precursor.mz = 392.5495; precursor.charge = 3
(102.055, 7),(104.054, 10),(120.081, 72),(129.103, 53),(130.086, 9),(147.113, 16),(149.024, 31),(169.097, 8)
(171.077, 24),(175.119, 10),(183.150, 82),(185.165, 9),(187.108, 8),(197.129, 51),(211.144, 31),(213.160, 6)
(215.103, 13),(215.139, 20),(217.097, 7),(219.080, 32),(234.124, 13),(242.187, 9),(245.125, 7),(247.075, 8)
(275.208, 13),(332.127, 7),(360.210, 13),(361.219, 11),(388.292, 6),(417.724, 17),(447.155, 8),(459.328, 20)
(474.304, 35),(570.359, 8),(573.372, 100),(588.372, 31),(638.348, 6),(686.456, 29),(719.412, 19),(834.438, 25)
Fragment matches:
147.113  y1+ +K
275.208  y2+ +K
388.292  y3+ +L
459.328  y4+ +A
588.372  y5+ +E
719.412  y6+ +M
360.210  y6++
834.438  y7+ +D
417.724  y7++
129.103  y1-H2O+
130.086  y1-NH3+
570.359  y5-H2O+
102.055  a1+
215.139  a2+
332.127  int. MEA
447.155  int. DMEA
104.054  immonium M
First choice: ELVDMEALKK
P(correct): 99%
Modified residues: none
Chemical formula: C51H90N12O17S
Calculated monoisotopic mass: 1174.6268 Da
Precursor error: -0.1 ppm
Bonds covered: 7 of 9
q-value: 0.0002
Protein match: Dihydroorotase (pyrC, Q18C47)
Location: 133-142
Measured neutral mass: 1174.627 Da
Order taken from the database: E1-V3

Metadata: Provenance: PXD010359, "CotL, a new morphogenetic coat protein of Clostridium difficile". This one is from Clostridioides difficile 630. Recorded for this sample: strain: 630; material: spores; extract: total spore proteins, urea 8 M. Protein digestion was performed with trypsin. Instrument used: Q Exactive HF. Fragmentation used: HCD.